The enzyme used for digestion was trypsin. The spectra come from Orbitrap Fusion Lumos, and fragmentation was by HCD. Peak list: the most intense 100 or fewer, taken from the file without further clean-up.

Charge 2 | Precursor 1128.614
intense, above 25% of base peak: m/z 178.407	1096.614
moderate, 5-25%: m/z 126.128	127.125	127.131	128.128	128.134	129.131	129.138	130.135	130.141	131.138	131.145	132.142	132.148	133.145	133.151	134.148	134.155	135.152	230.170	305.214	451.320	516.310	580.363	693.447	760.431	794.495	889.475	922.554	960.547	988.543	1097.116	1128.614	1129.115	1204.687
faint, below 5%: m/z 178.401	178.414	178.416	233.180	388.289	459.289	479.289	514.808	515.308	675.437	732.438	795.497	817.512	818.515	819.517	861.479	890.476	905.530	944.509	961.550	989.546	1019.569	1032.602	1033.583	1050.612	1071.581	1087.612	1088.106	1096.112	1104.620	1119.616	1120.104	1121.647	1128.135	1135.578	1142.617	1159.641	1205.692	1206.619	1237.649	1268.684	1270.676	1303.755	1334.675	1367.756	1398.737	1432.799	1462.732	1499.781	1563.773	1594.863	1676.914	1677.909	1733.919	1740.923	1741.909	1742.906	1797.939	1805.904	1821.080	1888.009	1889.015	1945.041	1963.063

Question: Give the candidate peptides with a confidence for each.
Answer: (+304.21)-PGGPFEVM(+15.99)AQQTLEK(+304.21)
Estimated confidence: 0.99

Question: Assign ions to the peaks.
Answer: 126.13 reporter, 127.13 reporter, 127.13 reporter, 128.13 reporter, 128.13 reporter, 129.13 reporter, 129.14 reporter, 130.14 reporter, 130.14 reporter, 131.14 reporter, 131.15 reporter, 132.14 reporter, 132.15 reporter, 133.15 reporter, 133.15 reporter, 134.15 reporter, 134.16 reporter, 135.15 reporter, 305.21 tag ion, 451.32 y1, 459.29 b2, 516.31 b3, 580.36 y2, 675.44 y3-H2O, 693.45 y3, 732.44 a5, 760.43 b5, 794.50 y4, 795.50 y4 iso1, 861.48 a6, 889.48 b6, 890.48 b6 iso1, 905.53 y5-NH3, 922.55 y5, 960.55 a7, 961.55 a7 iso1, 988.54 b7, 989.55 b7 iso1, 1032.60 y6-H2O, 1033.58 y6-NH3, 1050.61 y6, 1071.58 b8-CH4SO, 1096.61 prec-CH4SO²⁺, 1097.12 prec-CH4SO²⁺ iso1, 1104.62 y7-NH3, 1119.62 prec-H2O²⁺, 1120.10 prec-NH3²⁺, 1121.65 y7, 1128.61 prec²⁺, 1129.12 prec²⁺ iso1, 1135.58 b8, 1142.62 b9-CH4SO, 1204.69 y8-CH4SO, 1205.69 y8-CH4SO iso1, 1206.62 b9, 1268.68 y8, 1270.68 b10-CH4SO, 1303.76 y9-CH4SO, 1334.68 b10, 1367.76 y9, 1398.74 b11-CH4SO, 1432.80 y10-CH4SO, 1462.73 b11, 1499.78 b12-CH4SO, 1563.77 b12, 1676.91 y12-CH4SO, 1677.91 y12-CH4SO iso1, 1740.92 y12, 1741.91 b14-CH4SO, 1742.91 b14-CH4SO iso1, 1797.94 y13, 1805.90 b14

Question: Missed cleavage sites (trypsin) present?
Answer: It has none.